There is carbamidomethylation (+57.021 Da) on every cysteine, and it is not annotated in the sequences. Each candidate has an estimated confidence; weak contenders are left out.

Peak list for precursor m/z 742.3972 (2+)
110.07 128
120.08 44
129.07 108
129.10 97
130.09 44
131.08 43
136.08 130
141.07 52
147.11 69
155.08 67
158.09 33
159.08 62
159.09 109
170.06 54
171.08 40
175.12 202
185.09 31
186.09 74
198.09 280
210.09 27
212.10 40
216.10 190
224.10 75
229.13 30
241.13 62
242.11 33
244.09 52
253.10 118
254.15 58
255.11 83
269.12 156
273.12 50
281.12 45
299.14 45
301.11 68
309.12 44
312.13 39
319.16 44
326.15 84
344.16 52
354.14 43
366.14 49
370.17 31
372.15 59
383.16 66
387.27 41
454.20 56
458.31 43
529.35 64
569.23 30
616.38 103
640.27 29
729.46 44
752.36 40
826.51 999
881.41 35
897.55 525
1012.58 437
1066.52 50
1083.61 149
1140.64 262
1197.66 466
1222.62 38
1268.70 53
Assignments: 175.12 is y1; 387.27 is y3; 458.31 is y4; 529.35 is y5; 616.38 is y6; 729.46 is y7; 826.51 is y8; 897.55 is y9; 1012.58 is y10; 1083.61 is y11; 1140.64 is y12; 1197.66 is y13; 1268.70 is y14; 129.07 is b2; 216.10 is b3; 344.16 is b5; 158.09 is y1-NH3; 198.09 is b3-H2O; 269.12 is b4-H2O; 326.15 is b5-H2O; 383.16 is b6-H2O; 454.20 is b7-H2O; 569.23 is b8-H2O; 640.27 is b9-H2O; 131.08 is internal AS-CO; 141.07 is internal AS-H2O; 159.08 is internal AS; 186.09 is internal AGG; 244.09 is internal GAD; 273.12 is internal SAGG; 301.11 is internal GGAD
Assignment: GASAGGADAPLSAALVR
Match confidence: 99%
Calculated mass: 1482.7791 Da
Precursor mass error: +0.5 ppm
Explained intensity: 72%
Bonds covered: 14 of 16
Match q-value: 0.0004
Source protein: SFRICE_002207 (LOC118272693, A0A2H1W863)

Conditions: The study covers Spodoptera frugiperda and Trichoplusia ni. Sample conditions: strain: Sf21; material: cells; extract: tryptic peptides, high pH reversed-phase prefractionated; method: MaxQuant Andromeda peak list, HCD FTMS. The digesting enzyme was trypsin. The peak lists were processed by MaxQuant, which moves fragments of known charge to their 1+ m/z.